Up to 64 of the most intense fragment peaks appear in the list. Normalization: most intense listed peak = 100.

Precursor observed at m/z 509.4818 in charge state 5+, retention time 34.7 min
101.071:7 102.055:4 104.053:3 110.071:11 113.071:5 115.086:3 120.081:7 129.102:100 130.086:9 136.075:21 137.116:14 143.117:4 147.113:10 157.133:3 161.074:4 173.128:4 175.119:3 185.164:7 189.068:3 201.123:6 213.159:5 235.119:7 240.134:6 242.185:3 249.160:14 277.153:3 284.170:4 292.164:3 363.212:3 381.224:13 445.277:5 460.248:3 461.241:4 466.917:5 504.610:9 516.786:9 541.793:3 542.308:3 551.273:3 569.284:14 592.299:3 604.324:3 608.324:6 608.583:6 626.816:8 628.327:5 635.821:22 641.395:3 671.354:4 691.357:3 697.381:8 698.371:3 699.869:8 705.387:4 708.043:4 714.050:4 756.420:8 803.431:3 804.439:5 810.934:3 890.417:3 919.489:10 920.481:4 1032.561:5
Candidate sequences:
  IYKKGDIVDIKGMGTVQKGMPHK, 0.99
PTMs: none | Elemental formula: C113H191N31O31S2 | Share of listed intensity explained: 72% | Cleavages seen: 11 of 22 | Protein match: Large ribosomal subunit protein eL21 (RPL21, P46778)
Assigned peaks: y1 (147.113), y2 (284.170), y3 (381.224), y5 (569.284), y6 (697.381), y10^2 (541.793), y12^2 (635.821), y13^2 (699.869), y13^3 (466.917), y14^2 (756.420), y14^3 (504.610), b2 (277.153), b6 (705.387), b9 (1032.561), b9^2 (516.786), y1-H2O (129.102), y1-NH3 (130.086), y3-H2O (363.212), y12-H2O^2 (626.816), y13-NH3^2 (691.357), a2 (249.160), GM-CO internal (161.074), TV-CO internal (173.128), IV-CO internal (185.164), GM internal (189.068), TV internal (201.123), IV internal (213.159), PH internal (235.119), IK internal (242.185), YK internal (292.164), Q immonium (101.071), M immonium (104.053), H immonium (110.071), Y immonium (136.075)

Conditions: The sample was prepared from Homo sapiens. Conditions of this sample: material: cell lysate; method: SILAC, Q Exactive; silac pair: MCF-10A vs MCF-7. The digest was prepared with trypsin. Acquired with HCD fragmentation.